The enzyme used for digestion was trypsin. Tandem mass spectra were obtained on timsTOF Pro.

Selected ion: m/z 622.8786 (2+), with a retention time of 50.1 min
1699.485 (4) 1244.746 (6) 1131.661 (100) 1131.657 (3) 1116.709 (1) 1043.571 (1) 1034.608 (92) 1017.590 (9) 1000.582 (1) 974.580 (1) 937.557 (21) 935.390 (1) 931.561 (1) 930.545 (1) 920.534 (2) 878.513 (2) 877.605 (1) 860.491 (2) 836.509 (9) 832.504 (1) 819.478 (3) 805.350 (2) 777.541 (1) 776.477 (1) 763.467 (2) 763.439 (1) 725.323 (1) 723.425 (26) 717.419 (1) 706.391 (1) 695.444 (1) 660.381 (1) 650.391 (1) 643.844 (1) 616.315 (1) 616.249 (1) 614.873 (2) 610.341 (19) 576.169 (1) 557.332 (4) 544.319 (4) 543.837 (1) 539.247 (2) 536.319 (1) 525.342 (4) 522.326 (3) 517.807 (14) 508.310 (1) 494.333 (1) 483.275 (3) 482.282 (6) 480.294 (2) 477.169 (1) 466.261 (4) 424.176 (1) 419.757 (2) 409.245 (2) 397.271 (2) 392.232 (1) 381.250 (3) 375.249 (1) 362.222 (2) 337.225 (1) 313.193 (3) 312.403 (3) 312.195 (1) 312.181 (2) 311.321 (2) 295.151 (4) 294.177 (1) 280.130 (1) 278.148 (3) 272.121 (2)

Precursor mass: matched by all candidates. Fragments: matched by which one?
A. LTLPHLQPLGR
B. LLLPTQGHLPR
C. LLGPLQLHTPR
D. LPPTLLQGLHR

D fits best. Ion matches (b and y): 1 for A, 2 for B, 4 for C and 12 for D.

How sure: high
Fragment assignments:
| m/z | ion |
|---|---|
| 1131.661 | y10 |
| 1034.608 | y9 |
| 723.425 | y6 |
| 937.557 | y8 |
| 610.341 | y5 |
| 517.807 | y9²⁺ |
| 1017.590 | y9-NH3 |
| 836.509 | y7 |
| 1244.746 | p |
| 482.282 | y4 |
| 295.151 | y2-NH3 |
| 557.332 | y10-H2O²⁺ |
| 381.250 | a4 |
| 522.326 | b5 |
| 819.478 | y7-NH3 |
| 920.534 | y8-NH3 |
| 312.181 | y2 |
| 763.467 | b7 |
| 409.245 | b4 |
| 494.333 | a5 |